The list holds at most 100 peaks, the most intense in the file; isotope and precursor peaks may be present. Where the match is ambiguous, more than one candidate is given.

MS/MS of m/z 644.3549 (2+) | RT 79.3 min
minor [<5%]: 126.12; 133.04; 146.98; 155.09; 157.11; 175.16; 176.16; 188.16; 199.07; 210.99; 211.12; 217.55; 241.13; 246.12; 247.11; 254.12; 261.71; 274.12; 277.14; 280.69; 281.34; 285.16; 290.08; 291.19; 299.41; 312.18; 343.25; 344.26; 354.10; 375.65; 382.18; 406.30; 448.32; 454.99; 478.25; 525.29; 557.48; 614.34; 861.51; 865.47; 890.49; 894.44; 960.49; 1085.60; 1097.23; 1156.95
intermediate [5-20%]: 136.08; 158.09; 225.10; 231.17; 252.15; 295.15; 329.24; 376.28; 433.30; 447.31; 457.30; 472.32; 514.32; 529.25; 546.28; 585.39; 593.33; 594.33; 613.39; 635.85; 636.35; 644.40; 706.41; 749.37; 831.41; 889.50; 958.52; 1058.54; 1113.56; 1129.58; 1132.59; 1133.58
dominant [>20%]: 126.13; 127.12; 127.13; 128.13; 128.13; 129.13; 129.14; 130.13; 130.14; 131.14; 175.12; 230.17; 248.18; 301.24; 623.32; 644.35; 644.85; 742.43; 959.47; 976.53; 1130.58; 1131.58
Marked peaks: 126.12 is reporter | 126.13 is reporter | 127.12 is reporter | 127.13 is reporter | 128.13 is reporter | 128.13 is reporter | 129.13 is reporter | 129.14 is reporter | 130.13 is reporter | 130.14 is reporter | 131.14 is reporter | 157.11 is y1-H2O | 158.09 is y1-NH3 | 175.12 is y1 | 230.17 is tag ion | 231.17 is tag ion iso1 | 285.16 is int QGV | 295.15 is y2-NH3 | 301.24 is a1 | 312.18 is y2 | 329.24 is b1 | 382.18 is y3-NH3 | 457.30 is b2 | 514.32 is b3 | 529.25 is y4-NH3 | 546.28 is y4 | 585.39 is a4 | 613.39 is b4 | 635.85 is precursor-NH3 2+ | 636.35 is precursor-NH3 2+ iso1 | 644.35 is precursor 2+ | 644.85 is precursor 2+ iso1 | 742.43 is b5 | 831.41 is y7 | 861.51 is a6 | 889.50 is b6 | 958.52 is b7-H2O | 959.47 is y8 | 976.53 is b7
Possible identities:
  (tmt)-VQGVEFSHR	99%
Elemental formula: C54[13C]4H91N16[15N]O16 | Calculated mass: 1286.6934 Da | Mass error: +1.4 ppm | Explained intensity: 69% | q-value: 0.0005 | Species: Homo sapiens | Precursor neutral mass: 1286.695 Da

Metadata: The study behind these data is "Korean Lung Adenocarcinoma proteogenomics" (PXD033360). Origin (species): Homo sapiens. Sample details: material: lung tissue; clinical group: never-smoker lung adenocarcinoma without EGFR or ALK alteration; extract: tryptic peptides, high-pH reversed-phase fraction, global proteome; fraction: 12. The proteins underwent trypsin digestion. These are HCD spectra acquired on Q Exactive.